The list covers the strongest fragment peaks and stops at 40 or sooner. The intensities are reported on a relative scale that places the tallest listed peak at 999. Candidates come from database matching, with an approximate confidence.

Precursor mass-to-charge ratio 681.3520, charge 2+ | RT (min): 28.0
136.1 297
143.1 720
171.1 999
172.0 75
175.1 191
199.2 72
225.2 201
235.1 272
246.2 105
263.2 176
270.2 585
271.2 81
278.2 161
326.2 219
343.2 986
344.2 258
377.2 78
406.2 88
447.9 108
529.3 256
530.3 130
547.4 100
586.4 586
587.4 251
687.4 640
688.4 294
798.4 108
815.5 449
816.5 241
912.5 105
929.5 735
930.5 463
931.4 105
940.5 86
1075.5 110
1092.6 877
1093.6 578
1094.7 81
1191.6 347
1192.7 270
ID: AVVYNQTGWPAR (prob. 99%)
Modified residues: none
Explained intensity: 82%
Cleavages seen: 9 of 11
Protein match: Endoglucanase G (celCCG, P37700)
Location: 512-523
Neutral mass: 1360.689 Da
Order not shown by the fragments: A1-V2, G8-W9
Assigned peaks:
136.1 297 immonium Y
143.1 720 a2
171.1 999 b2
172.0 75 ?
175.1 191 y1
199.2 72 ?
225.2 201 ?
235.1 272 ?
246.2 105 y2
263.2 176 ?
270.2 585 b3
271.2 81 ?
278.2 161 ?
326.2 219 y3-NH3
343.2 986 y3
344.2 258 ?
377.2 78 ?
406.2 88 ?
447.9 108 ?
529.3 256 y4 or b5-H2O
530.3 130 ?
547.4 100 b5
586.4 586 y5
587.4 251 y5 13C
687.4 640 y6
688.4 294 y6 13C
798.4 108 y7-NH3
815.5 449 y7
816.5 241 ?
912.5 105 y8-NH3
929.5 735 y8
930.5 463 y8 13C
931.4 105 ?
940.5 86 ?
1075.5 110 y9-NH3
1092.6 877 y9
1093.6 578 y9 13C
1094.7 81 ?
1191.6 347 y10
1192.7 270 y10 13C

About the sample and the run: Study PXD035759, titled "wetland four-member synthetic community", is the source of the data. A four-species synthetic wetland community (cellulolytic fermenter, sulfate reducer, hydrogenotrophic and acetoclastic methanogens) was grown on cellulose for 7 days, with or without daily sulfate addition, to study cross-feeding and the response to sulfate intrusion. The sample: organism: Ruminiclostridium cellulolyticum + Desulfovibrio vulgaris + Methanospirillum hungatei + Methanosaeta concilii; strain: H10 + Hildenborough + JF-1 + GP6; material: cells (quad-culture cell pellet); medium: modified VM medium with 10 g/L cellulose. Cleavage enzyme: trypsin. Mass spectrometer LTQ Orbitrap Elite, fragmentation HCD. Fragment masses are of low resolution, good to about 0.5 m/z.